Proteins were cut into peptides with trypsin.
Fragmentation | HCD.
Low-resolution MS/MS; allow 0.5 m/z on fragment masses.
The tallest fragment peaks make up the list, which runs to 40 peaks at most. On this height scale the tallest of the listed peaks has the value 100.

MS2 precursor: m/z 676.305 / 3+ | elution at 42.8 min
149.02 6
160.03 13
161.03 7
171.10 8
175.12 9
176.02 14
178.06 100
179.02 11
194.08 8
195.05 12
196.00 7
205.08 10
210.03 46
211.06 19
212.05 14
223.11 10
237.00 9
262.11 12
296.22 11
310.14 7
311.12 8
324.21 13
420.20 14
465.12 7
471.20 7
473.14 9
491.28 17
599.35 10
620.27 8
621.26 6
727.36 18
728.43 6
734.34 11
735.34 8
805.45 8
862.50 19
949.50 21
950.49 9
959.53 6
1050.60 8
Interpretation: HWFQAGYSTSGANEAGTSR (0.99)
Modified residues: none; Chemical formula: C87H123N27O30; Share of listed intensity explained: 38%; Observed mass: 2025.893 Da
Fragment matches:
149.02 6 ?
160.03 13 ?
161.03 7 ?
171.10 8 ?
175.12 9 y1
176.02 14 ?
178.06 100 ?
179.02 11 ?
194.08 8 ?
195.05 12 ?
196.00 7 ?
205.08 10 ?
210.03 46 ?
211.06 19 ?
212.05 14 ?
223.11 10 ?
237.00 9 ?
262.11 12 y2
296.22 11 a2
310.14 7 ?
311.12 8 ?
324.21 13 b2
420.20 14 y4
465.12 7 ?
471.20 7 b3
473.14 9 ?
491.28 17 y5
599.35 10 b4
620.27 8 y6
621.26 6 ?
727.36 18 b6
728.43 6 b6 13C
734.34 11 y7
735.34 8 ?
805.45 8 y8
862.50 19 y9
949.50 21 y10
950.49 9 y10 13C
959.53 6 b8-18
1050.60 8 y11